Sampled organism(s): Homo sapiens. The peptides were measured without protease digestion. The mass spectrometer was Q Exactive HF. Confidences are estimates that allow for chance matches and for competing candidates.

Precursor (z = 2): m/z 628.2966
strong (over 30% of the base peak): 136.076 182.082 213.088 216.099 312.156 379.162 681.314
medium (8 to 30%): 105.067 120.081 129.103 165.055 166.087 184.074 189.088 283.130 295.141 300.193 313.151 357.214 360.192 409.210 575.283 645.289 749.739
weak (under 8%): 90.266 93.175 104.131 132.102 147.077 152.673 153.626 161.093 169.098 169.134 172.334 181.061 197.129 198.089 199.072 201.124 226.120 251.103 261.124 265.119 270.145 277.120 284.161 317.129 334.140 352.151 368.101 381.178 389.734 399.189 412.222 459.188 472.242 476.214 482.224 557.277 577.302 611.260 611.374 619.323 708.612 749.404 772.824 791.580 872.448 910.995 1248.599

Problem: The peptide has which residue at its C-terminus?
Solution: It is tyrosine (Y).

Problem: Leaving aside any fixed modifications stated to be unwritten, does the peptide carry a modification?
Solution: No reportable modification.

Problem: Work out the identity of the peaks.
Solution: 182.082 -> y1; 283.130 -> y2; 681.314 -> y6; 216.099 -> b2; 379.162 -> b3; 476.214 -> b4; 575.283 -> b5; 265.119 -> y2-H2O; 352.151 -> y3-H2O; 198.089 -> b2-H2O; 199.072 -> b2-NH3; 459.188 -> b4-NH3; 557.277 -> b5-H2O; 312.156 -> int VPD; 360.192 -> int YPV; 399.189 -> int PDVS; 409.210 -> int PVPD; 136.076 -> Imm-Y

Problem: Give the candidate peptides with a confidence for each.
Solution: SQYPVPDVSTY (0.99)

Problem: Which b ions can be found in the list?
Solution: b2, b3, b4 and b5.

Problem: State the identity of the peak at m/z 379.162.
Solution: m/z 379.162, ion b3, the first 3 residues (SQY), charge 1+.

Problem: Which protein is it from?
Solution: RNA-binding protein 10 (RBM10, P98175), residues 562 to 572.